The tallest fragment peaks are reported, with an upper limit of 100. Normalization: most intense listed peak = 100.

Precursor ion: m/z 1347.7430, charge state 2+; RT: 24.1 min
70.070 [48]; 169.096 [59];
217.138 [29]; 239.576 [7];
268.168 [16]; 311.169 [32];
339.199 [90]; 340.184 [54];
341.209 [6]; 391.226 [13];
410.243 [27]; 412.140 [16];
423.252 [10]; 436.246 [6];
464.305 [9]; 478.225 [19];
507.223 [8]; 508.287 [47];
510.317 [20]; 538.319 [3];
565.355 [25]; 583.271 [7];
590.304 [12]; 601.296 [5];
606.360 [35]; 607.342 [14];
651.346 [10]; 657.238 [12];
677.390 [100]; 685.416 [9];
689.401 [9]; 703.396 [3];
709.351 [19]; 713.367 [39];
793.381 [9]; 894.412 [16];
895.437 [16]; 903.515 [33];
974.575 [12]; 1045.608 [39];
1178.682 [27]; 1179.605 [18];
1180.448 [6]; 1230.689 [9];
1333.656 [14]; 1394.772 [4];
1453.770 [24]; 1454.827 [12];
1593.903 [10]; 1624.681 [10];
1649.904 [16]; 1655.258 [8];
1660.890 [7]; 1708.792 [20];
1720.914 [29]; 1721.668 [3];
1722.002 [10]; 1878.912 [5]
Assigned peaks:
677.390: b8
339.199: b4
169.096: b2
1045.608: b12
606.360: b7
1720.914: y17
1178.682: y24²⁺
1453.770: y14
268.168: b3
1649.904: y16
974.575: b11
685.416: y6
436.246: b5
Best candidate: PAVAPAVAPTVAPVPSAEGVDIPVSNIR (high, 90%)
Elemental formula: C121H200N32O37 | Calculated monoisotopic mass: 2693.4752 Da | Precursor mass error: -1.4 ppm | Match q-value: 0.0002 | Protein match: Acetyltransferase component of pyruvate dehydrogenase complex (LOC100576646, A0A7M7MQF4) | Position in protein: 257-284 | Measured neutral mass: 2693.471 Da | Order taken from the database: P1-A2, A6-V7, P9-V11, P13-V14, P15-I22, P23-R28

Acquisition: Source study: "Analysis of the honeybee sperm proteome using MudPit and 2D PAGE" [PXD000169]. The analysed material came from Apis mellifera. The study catalogues the proteins of honeybee sperm. Sperm was separated from seminal fluid of pooled ejaculates from sexually mature males and analysed by 2D PAGE with LC-MS of spots and by gel-free MudPIT. Sample details: material: sperm; time: adult male, 2-3 weeks after emergence; method: MudPIT, strong cation exchange then C18, Agilent QTOF. The proteins underwent trypsin digestion.